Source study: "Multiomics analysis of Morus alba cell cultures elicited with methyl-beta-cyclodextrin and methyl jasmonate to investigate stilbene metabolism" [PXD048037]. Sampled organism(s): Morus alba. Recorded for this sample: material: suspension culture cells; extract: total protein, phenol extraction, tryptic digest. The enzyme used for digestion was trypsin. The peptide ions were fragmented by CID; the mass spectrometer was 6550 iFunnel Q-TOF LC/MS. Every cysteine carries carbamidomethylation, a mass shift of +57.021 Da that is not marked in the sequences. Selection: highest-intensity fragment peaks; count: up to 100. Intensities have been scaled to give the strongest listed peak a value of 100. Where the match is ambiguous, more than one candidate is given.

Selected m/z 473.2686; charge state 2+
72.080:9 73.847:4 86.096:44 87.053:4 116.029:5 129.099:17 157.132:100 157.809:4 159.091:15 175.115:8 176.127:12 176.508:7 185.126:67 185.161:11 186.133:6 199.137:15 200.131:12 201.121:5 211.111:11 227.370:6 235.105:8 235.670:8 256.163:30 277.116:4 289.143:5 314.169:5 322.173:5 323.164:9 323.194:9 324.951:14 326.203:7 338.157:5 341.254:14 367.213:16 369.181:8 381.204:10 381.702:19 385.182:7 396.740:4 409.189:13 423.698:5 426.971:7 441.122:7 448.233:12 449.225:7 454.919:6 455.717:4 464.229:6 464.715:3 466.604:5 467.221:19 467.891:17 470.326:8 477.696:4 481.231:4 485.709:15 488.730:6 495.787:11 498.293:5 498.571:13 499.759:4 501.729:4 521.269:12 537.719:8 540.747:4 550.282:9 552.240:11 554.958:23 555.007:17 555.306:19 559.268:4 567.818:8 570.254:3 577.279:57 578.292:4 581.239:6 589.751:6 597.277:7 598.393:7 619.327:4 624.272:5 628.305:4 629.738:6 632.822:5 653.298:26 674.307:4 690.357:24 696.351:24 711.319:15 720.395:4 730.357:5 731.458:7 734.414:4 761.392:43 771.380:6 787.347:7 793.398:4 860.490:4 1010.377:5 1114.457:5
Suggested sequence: AIALELCR
Assignment confidence: 80%
Next best: none of these [20%]
Fragment assignments: immonium L/I at 86.096 | a2+ at 157.132 | b2+ at 185.126 | b3+ at 256.163 | y4++ at 289.143 | ALE internal at 314.169 | y6++ at 381.204 | y3+ at 448.233 | b5+ at 498.293 | y4-H2O+ at 559.268 | y4+ at 577.279 | y5+ at 690.357 | y6+ at 761.392